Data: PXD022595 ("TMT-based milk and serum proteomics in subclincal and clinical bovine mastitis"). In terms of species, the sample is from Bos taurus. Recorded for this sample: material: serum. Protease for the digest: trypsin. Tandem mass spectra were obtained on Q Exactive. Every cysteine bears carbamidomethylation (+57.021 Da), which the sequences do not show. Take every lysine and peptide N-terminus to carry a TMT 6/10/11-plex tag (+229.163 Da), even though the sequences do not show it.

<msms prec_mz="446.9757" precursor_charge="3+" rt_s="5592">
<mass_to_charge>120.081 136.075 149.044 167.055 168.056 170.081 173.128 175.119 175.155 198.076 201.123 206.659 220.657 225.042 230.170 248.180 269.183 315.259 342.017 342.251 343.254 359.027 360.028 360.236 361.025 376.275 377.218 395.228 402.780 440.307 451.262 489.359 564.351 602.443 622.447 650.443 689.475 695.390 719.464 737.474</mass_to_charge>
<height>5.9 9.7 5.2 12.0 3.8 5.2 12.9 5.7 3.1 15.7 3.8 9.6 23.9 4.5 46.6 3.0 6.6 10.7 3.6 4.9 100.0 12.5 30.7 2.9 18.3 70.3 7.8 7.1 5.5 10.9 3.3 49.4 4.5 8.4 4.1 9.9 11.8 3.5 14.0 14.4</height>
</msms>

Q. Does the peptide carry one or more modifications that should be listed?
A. No, nothing to report.

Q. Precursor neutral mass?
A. A neutral mass of 1337.905 Da follows from (m/z − 1.00728) × 3.

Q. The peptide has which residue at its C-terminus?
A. K = lysine.

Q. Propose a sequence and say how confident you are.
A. LPPLSLLK (almost certain)

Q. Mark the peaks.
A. LS-CO internal (173.128), LS internal (201.123), tag ion (230.170), a1 (315.259), b1 (343.254), y1 (376.275), PPLS internal (395.228), b2 (440.307), y2 (489.359), y3 (602.443), a4 (622.447), b4 (650.443), y4 (689.475), b5-H2O (719.464), b5 (737.474)

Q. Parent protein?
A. Alpha-2-antiplasmin (SERPINF2, P28800), residues 45 to 52.